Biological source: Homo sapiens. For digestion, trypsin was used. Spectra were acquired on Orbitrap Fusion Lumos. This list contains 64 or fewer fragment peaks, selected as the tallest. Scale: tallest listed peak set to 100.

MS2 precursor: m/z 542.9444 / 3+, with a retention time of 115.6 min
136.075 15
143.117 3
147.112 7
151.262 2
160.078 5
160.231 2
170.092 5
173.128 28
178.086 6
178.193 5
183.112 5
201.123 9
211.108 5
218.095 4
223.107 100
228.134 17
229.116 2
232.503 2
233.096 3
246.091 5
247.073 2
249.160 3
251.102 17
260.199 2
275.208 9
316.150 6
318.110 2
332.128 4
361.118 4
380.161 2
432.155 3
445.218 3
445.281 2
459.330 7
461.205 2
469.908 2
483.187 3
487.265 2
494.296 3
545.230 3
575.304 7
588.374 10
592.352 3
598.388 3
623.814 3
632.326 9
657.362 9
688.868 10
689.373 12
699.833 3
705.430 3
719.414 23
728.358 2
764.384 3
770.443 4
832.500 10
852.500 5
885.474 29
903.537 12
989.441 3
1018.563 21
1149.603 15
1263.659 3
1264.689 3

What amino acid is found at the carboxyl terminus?
Lysine, i.e. K.

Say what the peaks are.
[(147.112, "y1+"), (275.208, "y2+"), (459.330, "y4+"), (588.374, "y5+"), (719.414, "y6+"), (832.500, "y7+"), (903.537, "y8+"), (1018.563, "y9+"), (1149.603, "y10+"), (575.304, "y10++"), (632.326, "y11++"), (688.868, "y12++"), (251.102, "b2+"), (623.814, "y11-NH3++"), (461.205, "b4-NH3+"), (223.107, "a2+"), (218.095, "int(NM-CO)"), (228.134, "int(LN)"), (246.091, "int(NM)"), (247.073, "int(MD)"), (318.110, "int(MDA)"), (332.128, "int(MEA)"), (361.118, "int(NMD)"), (432.155, "int(NMDA)"), (136.075, "imm(Y)"), (689.373, "y12++ iso1")]

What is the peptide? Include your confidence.
SYLNMDAIMEAIKK (firm)
Apparently also in the isolation window: MTFLFANLK (2+, m/z 542.80): b2+ 233.096, y2+ 260.199, b3+ 380.161, y4+ 445.281, y6+ 705.430, y7+ 852.500